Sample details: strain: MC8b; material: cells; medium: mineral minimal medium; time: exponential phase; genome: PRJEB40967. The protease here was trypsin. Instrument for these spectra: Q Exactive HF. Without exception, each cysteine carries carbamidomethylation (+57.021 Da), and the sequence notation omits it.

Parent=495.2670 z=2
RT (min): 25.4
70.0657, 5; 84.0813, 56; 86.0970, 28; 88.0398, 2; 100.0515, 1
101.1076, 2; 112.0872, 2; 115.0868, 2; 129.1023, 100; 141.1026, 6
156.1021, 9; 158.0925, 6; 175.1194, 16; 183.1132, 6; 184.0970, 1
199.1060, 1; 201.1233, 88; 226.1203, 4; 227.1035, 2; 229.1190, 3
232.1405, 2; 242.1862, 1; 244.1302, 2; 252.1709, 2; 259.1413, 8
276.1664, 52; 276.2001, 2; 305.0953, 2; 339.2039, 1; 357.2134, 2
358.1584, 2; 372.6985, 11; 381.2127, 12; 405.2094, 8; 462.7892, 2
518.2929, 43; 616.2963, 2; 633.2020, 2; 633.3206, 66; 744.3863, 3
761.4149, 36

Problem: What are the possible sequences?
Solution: DLKDLETR (99%)

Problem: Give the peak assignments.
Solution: 84.0813 = imm K-NH3, 86.0970 = imm L/I, 88.0398 = a1+, 101.1076 = imm K, 112.0872 = imm R-NH3, 158.0925 = y1-NH3+, 175.1194 = y1+, 201.1233 = a2+, 229.1190 = b2+, 242.1862 = int(LK), 244.1302 = int(KD), 259.1413 = y2-NH3+, 276.1664 = y2+, 339.2039 = b3-H2O+, 357.2134 = b3+, 358.1584 = int(DLE), 372.6985 = y6-NH3++, 381.2127 = y6++, 405.2094 = y3+, 518.2929 = y4+, 616.2963 = y5-NH3+, 633.3206 = y5+, 744.3863 = y6-NH3+, 761.4149 = y6+

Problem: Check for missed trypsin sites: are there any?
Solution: missed=1; after K3.

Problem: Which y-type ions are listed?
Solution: y1, y2, y3, y4, y5 and y6.

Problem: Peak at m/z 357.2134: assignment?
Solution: The m/z 357.2134 peak is b3+, meaning the first 3 residues (DLK), charge 1+.

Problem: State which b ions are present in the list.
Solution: b2 and b3.